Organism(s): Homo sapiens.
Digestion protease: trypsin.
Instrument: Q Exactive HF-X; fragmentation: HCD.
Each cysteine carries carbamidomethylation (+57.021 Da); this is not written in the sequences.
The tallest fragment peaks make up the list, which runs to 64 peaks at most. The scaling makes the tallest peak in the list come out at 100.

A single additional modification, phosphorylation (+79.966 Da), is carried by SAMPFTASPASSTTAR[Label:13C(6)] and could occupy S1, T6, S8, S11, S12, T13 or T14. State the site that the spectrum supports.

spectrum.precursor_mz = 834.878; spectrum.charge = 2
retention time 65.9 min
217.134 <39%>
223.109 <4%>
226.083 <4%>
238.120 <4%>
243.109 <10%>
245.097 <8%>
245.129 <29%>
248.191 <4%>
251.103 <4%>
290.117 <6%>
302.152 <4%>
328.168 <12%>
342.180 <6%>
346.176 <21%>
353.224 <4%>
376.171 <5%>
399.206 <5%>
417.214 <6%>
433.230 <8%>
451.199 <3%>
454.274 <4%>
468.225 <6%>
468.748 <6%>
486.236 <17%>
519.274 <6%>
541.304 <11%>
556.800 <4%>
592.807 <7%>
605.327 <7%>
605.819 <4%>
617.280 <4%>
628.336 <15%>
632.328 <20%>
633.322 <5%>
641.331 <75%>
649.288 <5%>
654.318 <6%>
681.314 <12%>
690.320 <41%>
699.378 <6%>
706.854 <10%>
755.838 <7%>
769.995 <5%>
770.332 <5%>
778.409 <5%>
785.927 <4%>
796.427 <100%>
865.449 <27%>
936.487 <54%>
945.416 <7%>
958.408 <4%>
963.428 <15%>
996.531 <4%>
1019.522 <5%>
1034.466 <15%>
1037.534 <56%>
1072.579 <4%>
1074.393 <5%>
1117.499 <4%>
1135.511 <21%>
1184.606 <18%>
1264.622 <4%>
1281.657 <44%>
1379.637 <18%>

The site is S8, and the peptide is written SAMPFTAS[Phospho]PASSTTAR[Label:13C(6)]. Placement on S8 fits y9 at 963.428 and y10 at 1034.466; placement on T6 does not. Ion(s) y6 at 628.336, y7 at 699.378 and y8 at 796.427: match for S8, no match for S11. Judged by y5 at 541.304, y6 at 628.336 and y8 at 796.427, the fit is to S8 and not to S12.

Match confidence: confident, 99%
What each peak is: 353.224 = y3; 454.274 = y4; 541.304 = y5; 628.336 = y6; 699.378 = y7; 796.427 = y8; 963.428 = y9; 1034.466 = y10; 1135.511 = y11; 1379.637 = y13; 690.320 = y13^2; 755.838 = y14^2; 290.117 = b3; 778.409 = y8-H2O; 865.449 = y9-H3PO4; 945.416 = y9-H2O; 433.230 = y9-H3PO4^2; 936.487 = y10-H3PO4; 468.748 = y10-H3PO4^2; 1037.534 = y11-H3PO4; 519.274 = y11-H3PO4^2; 1184.606 = y12-H3PO4; 592.807 = y12-H3PO4^2; 1281.657 = y13-H3PO4; 641.331 = y13-H3PO4^2; 681.314 = y13-H2O^2; 706.854 = y14-H3PO4^2; 617.280 = b6-H2O; 1117.499 = b12-H3PO4; 217.134 = PF-CO internal; 245.129 = PF internal; 328.168 = PFT-H2O internal; 346.176 = PFT internal; 376.171 = MPF internal; 417.214 = PFTA internal